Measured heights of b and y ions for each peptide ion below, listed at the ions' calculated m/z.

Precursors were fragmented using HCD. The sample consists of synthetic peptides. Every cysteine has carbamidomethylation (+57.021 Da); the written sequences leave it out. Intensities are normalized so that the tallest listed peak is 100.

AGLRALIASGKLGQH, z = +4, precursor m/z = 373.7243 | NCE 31
ion 129.066: 9 [b2]
ion 156.077: 100 [y1]
ion 199.629: 1 [b4++]
ion 235.148: 1 [b5++]
ion 284.135: 5 [y2]
ion 291.672: 7 [y5++]
ion 320.182: 18 [y6++]
ion 341.157: 42 [y3]
ion 363.698: 56 [y7++]
ion 398.251: 23 [b4]
ion 399.217: 47 [y8++]
ion 417.582: 1 [y12+++]
ion 427.266: 2 [b9++]
ion 454.241: 56 [y4]
ion 455.759: 5 [y9++]
ion 469.288: 27 [b5]
ion 474.284: 24 [y14+++]
ion 582.372: 77 [b6]
ion 639.357: 29 [y6]
ion 695.456: 24 [b7]
ion 726.389: 33 [y7]
ion 797.426: 19 [y8]
ion 910.547: 1 [b10]

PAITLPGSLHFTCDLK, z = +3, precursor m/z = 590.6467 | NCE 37
ion 147.113: 26 [y1]
ion 169.097: 100 [b2]
ion 260.197: 45 [y2]
ion 282.181: 17 [b3]
ion 375.224: 4 [y3]
ion 383.229: 13 [b4]
ion 460.718: 8 [y7++]
ion 496.313: 5 [b5]
ion 517.260: 1 [y8++]
ion 535.254: 10 [y4]
ion 560.776: 4 [y9++]
ion 589.287: 10 [y10++]
ion 636.302: 24 [y5]
ion 637.814: 67 [y11++]
ion 694.356: 4 [y12++]
ion 783.371: 35 [y6]
ion 920.429: 31 [y7]
ion 1033.514: 5 [y8]
ion 1120.546: 4 [y9]
ion 1177.567: 13 [y10]
ion 1274.620: 53 [y11]
ion 1488.752: 2 [y13]

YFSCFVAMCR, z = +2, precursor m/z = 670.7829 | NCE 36
ion 175.119: 45 [y1]
ion 311.139: 22 [b2]
ion 335.150: 11 [y2]
ion 466.190: 13 [y3]
ion 537.227: 48 [y4]
ion 636.296: 44 [y5]
ion 783.364: 46 [y6]
ion 943.395: 27 [y7]
ion 1030.427: 100 [y8]
ion 1177.495: 12 [y9]

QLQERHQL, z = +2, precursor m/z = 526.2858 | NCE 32
ion 132.102: 3 [y1]
ion 242.150: 44 [b2]
ion 260.160: 13 [y2]
ion 370.208: 6 [b3]
ion 396.709: 41 [b6++]
ion 397.219: 26 [y3]
ion 405.714: 12 [y6++]
ion 460.738: 47 [b7++]
ion 462.257: 13 [y7++]
ion 553.320: 22 [y4]
ion 655.352: 9 [b5]
ion 682.363: 30 [y5]
ion 792.411: 31 [b6]
ion 810.422: 100 [y6]
ion 923.506: 19 [y7]

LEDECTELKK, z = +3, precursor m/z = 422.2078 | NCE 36
ion 147.113: 84 [y1]
ion 243.134: 35 [b2]
ion 275.208: 100 [y2]
ion 358.161: 15 [b3]
ion 388.292: 62 [y3]
ion 389.710: 21 [y6++]
ion 487.203: 4 [b4]
ion 511.745: 6 [y8++]
ion 517.334: 33 [y4]
ion 618.382: 75 [y5]
ion 778.413: 70 [y6]
ion 907.455: 15 [y7]
ion 1022.482: 11 [y8]

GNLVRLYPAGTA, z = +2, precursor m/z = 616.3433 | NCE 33
ion 172.072: 16 [b2]
ion 191.103: 27 [y2]
ion 248.124: 8 [y3]
ion 285.156: 12 [b3]
ion 384.224: 15 [b4]
ion 408.740: 2 [b7++]
ion 416.214: 51 [y5]
ion 457.266: 11 [b8++]
ion 492.785: 5 [b9++]
ion 521.296: 5 [b10++]
ion 540.325: 18 [b5]
ion 571.819: 6 [b11++]
ion 579.277: 6 [y6]
ion 653.409: 19 [b6]
ion 816.473: 100 [b7]
ion 848.462: 9 [y8]
ion 947.531: 10 [y9]
ion 984.562: 43 [b9]
ion 1041.584: 50 [b10]
ion 1142.632: 2 [b11]

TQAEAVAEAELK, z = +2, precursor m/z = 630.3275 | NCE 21
ion 147.113: 4 [y1]
ion 230.114: 100 [b2]
ion 260.197: 5 [y2]
ion 301.151: 26 [b3]
ion 389.239: 4 [y3]
ion 430.193: 16 [b4]
ion 460.277: 7 [y4]
ion 501.230: 12 [b5]
ion 579.804: 7 [y11++]
ion 589.319: 10 [y5]
ion 600.299: 15 [b6]
ion 660.356: 34 [y6]
ion 671.336: 4 [b7]
ion 759.425: 23 [y7]
ion 800.378: 3 [b8]
ion 830.462: 26 [y8]
ion 871.416: 2 [b9]
ion 959.504: 25 [y9]
ion 1000.458: 2 [b10]
ion 1030.542: 95 [y10]
ion 1113.542: 2 [b11]

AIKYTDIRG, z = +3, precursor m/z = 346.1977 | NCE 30
ion 185.128: 6 [b2]
ion 232.140: 10 [y2]
ion 345.224: 100 [y3]
ion 426.732: 15 [y7++]
ion 460.251: 23 [y4]
ion 476.287: 3 [b4]
ion 561.299: 28 [y5]
ion 724.362: 63 [y6]
ion 852.457: 4 [y7]

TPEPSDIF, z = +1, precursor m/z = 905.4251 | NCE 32
ion 166.086: 2 [y1]
ion 199.108: 40 [b2]
ion 279.170: 6 [y2]
ion 328.150: 41 [b3]
ion 394.197: 2 [y3]
ion 425.203: 6 [b4]
ion 481.229: 2 [y4]
ion 512.235: 10 [b5]
ion 578.282: 100 [y5]
ion 627.262: 62 [b6]
ion 707.325: 3 [y6]
ion 740.346: 19 [b7]
ion 804.377: 10 [y7]

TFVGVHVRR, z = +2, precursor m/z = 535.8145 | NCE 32
ion 175.119: 98 [y1]
ion 249.123: 100 [b2]
ion 284.177: 11 [y4++]
ion 331.220: 5 [y2]
ion 333.712: 9 [y5++]
ion 348.192: 8 [b3]
ion 362.222: 27 [y6++]
ion 405.213: 16 [b4]
ion 411.756: 47 [y7++]
ion 430.288: 7 [y3]
ion 485.291: 30 [y8++]
ion 504.282: 7 [b5]
ion 567.347: 27 [y4]
ion 641.341: 12 [b6]
ion 666.416: 13 [y5]
ion 723.437: 32 [y6]
ion 740.409: 7 [b7]
ion 822.506: 18 [y7]
ion 896.510: 33 [b8]

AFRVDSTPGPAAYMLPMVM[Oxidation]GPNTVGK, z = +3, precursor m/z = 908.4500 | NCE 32
ion 147.113: 7 [y1]
ion 204.134: 24 [y2]
ion 219.113: 2 [b2]
ion 303.203: 6 [y3]
ion 375.214: 5 [b3]
ion 404.250: 2 [y4]
ion 410.205: 2 [y8++]
ion 459.739: 2 [y9++]
ion 466.235: 3 [b9++]
ion 474.282: 2 [b4]
ion 514.762: 12 [b10++]
ion 550.280: 43 [b11++]
ion 573.786: 46 [y11++]
ion 585.799: 74 [b12++]
ion 589.309: 17 [b5]
ion 615.346: 13 [y6]
ion 630.328: 7 [y12++]
ion 667.330: 32 [b13++]
ion 672.367: 32 [y7]
ion 676.341: 5 [b6]
ion 732.851: 9 [b14++]
ion 777.389: 32 [b7]
ion 789.393: 4 [b15++]
ion 819.403: 22 [y8]
ion 848.417: 2 [y16++]
ion 918.471: 16 [y9]
ion 931.463: 21 [b9]
ion 973.980: 2 [y19++]
ion 1028.516: 4 [b10]
ion 1049.512: 9 [y10]
ion 1099.553: 11 [b11]
ion 1125.534: 2 [y22++]
ion 1146.565: 100 [y11]
ion 1170.590: 40 [b12]
ion 1259.649: 15 [y12]
ion 1333.654: 20 [b13]
ion 1390.689: 6 [y13]
ion 1464.694: 14 [b14]
ion 1553.752: 2 [y14]
ion 1577.778: 18 [b15]

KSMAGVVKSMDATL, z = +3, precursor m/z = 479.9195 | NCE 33
ion 132.102: 100 [y1]
ion 216.134: 6 [b2]
ion 233.150: 25 [y2]
ion 347.175: 5 [b3]
ion 418.212: 12 [b4]
ion 419.214: 2 [y4]
ion 444.752: 4 [b9++]
ion 475.233: 11 [b5]
ion 510.272: 6 [b10++]
ion 510.773: 4 [y10++]
ion 567.786: 18 [b11++]
ion 574.302: 27 [b6]
ion 603.305: 7 [b12++]
ion 653.828: 2 [b13++]
ion 673.370: 23 [b7]
ion 801.465: 5 [b8]
ion 888.497: 1 [b9]
ion 1019.538: 1 [b10]

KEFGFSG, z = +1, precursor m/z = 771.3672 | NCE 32
ion 163.071: 25 [y2]
ion 258.145: 40 [b2]
ion 310.140: 48 [y3]
ion 367.161: 11 [y4]
ion 405.213: 94 [b3]
ion 462.235: 48 [b4]
ion 514.230: 65 [y5]
ion 609.303: 100 [b5]
ion 643.272: 11 [y6]
ion 696.335: 38 [b6]